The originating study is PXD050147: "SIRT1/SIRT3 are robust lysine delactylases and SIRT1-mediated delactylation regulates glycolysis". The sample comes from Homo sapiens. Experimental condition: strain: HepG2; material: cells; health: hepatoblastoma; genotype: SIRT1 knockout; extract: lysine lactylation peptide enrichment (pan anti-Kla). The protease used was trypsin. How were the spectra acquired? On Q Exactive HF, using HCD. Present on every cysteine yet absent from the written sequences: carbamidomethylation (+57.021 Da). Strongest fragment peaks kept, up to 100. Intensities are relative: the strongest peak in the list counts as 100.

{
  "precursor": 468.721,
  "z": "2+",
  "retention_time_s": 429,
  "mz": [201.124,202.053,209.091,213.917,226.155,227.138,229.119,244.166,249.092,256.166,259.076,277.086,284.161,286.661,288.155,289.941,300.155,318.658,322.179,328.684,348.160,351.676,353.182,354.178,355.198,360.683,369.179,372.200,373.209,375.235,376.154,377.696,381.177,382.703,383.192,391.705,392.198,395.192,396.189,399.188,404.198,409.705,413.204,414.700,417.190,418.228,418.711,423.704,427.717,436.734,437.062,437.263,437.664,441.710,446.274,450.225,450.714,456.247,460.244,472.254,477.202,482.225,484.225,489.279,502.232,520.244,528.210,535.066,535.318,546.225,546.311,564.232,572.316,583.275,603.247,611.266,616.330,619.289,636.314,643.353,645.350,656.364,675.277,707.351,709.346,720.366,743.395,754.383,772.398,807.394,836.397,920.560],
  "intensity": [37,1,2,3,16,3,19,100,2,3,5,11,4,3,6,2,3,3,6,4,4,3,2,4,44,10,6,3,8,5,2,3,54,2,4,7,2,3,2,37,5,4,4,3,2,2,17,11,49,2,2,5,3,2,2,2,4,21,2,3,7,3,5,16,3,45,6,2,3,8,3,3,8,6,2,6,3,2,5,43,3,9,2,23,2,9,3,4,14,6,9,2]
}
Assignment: ESK(lac)M(ox)EPK (prob. 75%)
Assigned peaks:
y2-H2O+: 226.155
y2-NH3+: 227.138
y2+: 244.166
y5-CH4SO++: 328.684
y5-H2O++: 351.676
y3-H2O+: 355.198
y5++: 360.683
y6-CH4SO++: 372.200
y3+: 373.209
y6-H2O++: 395.192
b3-H2O+: 399.188
y6++: 404.198
y4-CH4SO+: 456.247
internal K(lac)M(ox)E: 477.202
y4-H2O+: 502.232
y4+: 520.244
b4-H2O+: 546.225
b4+: 564.232
y5-CH4SO+: 656.364
y5+: 720.366
y6-CH4SO+: 743.395
y6+: 807.394